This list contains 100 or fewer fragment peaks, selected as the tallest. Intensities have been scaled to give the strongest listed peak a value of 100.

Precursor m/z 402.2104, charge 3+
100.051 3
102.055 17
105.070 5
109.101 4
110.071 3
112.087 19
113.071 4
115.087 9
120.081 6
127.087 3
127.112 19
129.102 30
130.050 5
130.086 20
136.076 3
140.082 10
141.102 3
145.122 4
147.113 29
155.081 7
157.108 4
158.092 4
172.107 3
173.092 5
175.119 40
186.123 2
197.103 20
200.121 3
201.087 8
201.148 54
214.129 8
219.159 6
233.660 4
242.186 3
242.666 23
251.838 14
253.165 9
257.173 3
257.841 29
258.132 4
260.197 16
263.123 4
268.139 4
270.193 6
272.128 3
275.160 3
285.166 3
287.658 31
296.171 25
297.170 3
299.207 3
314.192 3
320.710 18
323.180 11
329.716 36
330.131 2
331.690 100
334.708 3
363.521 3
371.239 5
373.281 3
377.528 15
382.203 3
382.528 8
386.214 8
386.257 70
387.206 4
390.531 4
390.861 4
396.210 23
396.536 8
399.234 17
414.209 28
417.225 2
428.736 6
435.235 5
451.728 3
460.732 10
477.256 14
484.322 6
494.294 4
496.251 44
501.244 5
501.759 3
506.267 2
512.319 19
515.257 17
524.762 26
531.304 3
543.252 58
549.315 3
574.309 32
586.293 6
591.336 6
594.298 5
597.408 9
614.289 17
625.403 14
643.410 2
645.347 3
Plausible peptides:
#1 GRAEEAPYRR, high, 99%
PTMs: none; Calculated mass: 1203.6109 Da; Mass error: -1.2 ppm; Explained intensity: 46%; Bonds covered: 6 of 9; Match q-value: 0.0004; Precursor neutral mass: 1203.609 Da; Order taken from the database: G1-R2, P7-R9
Fragment ions:
102.055	immonium E
112.087	immonium R-NH3
136.076	immonium Y
157.108	y1-H2O
158.092	y1-NH3
173.092	internal AE-CO
175.119	y1
197.103	b2-NH3
201.087	internal AE
214.129	b2
257.173	a3
263.123	b5-H2O^2+
268.139	b3-NH3
272.128	b5^2+
285.166	b3
287.658	y4-NH3^2+
296.171	y4^2+
314.192	y2-NH3
323.180	y5-NH3^2+
330.131	internal AEE
331.690	y5^2+
386.214	a4
387.206	y6-H2O^2+
396.210	y6^2+
396.536	prec-NH3^3+
414.209	b4
417.225	internal PYR
451.728	y7-H2O^2+
460.732	y7^2+
477.256	y3-NH3
496.251	y8^2+
515.257	a5
543.252	b5
586.293	a6
591.336	y4
614.289	b6
645.347	y5-NH3

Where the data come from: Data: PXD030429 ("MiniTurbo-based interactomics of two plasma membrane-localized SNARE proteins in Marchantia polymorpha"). Sample source (organism): Marchantia polymorpha. Streptavidin or Myc-Trap pulldown, on-bead trypsin digestion, stage-tip desalting; nanoLC C18 (EASY-nLC) coupled to Q Exactive (Plus), DDA Top10/Top15 HCD. The protease used was trypsin. Fragment spectra were generated by HCD and measured on Q Exactive.